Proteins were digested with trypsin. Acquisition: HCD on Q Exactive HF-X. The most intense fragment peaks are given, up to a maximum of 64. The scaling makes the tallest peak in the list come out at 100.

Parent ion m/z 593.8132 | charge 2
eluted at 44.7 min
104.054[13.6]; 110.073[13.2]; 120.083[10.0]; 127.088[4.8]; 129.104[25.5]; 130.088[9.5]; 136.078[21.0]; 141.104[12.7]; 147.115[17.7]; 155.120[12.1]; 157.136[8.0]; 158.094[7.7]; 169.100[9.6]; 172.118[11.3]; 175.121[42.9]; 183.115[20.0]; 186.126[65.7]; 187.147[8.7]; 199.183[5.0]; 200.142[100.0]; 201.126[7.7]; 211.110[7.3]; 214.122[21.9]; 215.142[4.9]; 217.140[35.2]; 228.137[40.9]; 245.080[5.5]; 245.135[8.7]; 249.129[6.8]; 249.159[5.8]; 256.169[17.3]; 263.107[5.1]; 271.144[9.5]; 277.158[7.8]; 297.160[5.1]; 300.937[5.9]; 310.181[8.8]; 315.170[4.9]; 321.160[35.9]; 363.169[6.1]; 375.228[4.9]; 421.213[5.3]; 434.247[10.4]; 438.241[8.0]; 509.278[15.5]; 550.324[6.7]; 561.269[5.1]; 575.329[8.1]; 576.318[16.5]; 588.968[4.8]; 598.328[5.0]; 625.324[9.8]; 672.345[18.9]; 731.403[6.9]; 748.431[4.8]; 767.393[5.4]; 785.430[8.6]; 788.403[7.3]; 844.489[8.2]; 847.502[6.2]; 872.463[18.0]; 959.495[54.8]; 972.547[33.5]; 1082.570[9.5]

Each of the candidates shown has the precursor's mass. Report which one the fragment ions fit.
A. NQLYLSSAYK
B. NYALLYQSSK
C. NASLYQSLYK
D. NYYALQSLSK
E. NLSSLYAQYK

Option E. b and y ions matched to peaks: 2 for A, 2 for B, 2 for C, 1 for D and 10 for E.

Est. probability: 90%
Fragment matches:
mz,ion
147.115,y_1
310.181,y_2
438.241,y_3
509.278,y_4
672.345,y_5
785.430,y_6
872.463,y_7
959.495,y_8
228.137,b_2
315.170,b_3
129.104,y_1-H2O
130.088,y_1-NH3
421.213,y_3-NH3
211.110,b_2-NH3
297.160,b_3-H2O
200.142,a_2
363.169,internal YAQ
136.078,imm Y